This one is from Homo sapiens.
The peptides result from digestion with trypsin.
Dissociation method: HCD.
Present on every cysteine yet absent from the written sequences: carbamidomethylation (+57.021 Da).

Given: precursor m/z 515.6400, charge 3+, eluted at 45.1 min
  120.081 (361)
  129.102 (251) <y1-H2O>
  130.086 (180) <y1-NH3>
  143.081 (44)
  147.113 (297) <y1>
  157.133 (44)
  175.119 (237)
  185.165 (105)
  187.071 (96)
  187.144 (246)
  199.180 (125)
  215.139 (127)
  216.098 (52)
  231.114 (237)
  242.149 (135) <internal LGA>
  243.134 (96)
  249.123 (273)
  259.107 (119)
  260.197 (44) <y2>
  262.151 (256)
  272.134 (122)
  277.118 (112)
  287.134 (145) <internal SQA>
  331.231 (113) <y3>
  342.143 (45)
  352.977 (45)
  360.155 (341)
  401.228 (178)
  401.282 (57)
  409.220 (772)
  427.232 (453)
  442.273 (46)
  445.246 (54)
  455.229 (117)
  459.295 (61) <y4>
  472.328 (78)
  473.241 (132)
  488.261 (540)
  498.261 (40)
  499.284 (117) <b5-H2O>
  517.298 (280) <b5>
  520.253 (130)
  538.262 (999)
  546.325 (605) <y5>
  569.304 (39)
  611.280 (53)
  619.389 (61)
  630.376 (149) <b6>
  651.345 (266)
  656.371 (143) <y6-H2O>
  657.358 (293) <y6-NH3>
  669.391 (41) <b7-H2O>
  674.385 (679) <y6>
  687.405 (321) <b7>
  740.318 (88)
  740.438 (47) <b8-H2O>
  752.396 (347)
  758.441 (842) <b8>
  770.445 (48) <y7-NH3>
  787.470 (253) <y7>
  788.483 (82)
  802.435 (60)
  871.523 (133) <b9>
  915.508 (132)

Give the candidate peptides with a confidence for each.
KSTSLLGALQSQAIK (99%)

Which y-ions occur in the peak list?
y1, y2, y3, y4, y5, y6 and y7.

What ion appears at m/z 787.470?
m/z 787.470 = y7; the last 7 residues (LQSQAIK), charge 1+.

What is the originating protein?
Vacuolar protein sorting-associated protein 54 (VPS54, Q9P1Q0), residues 656 to 670.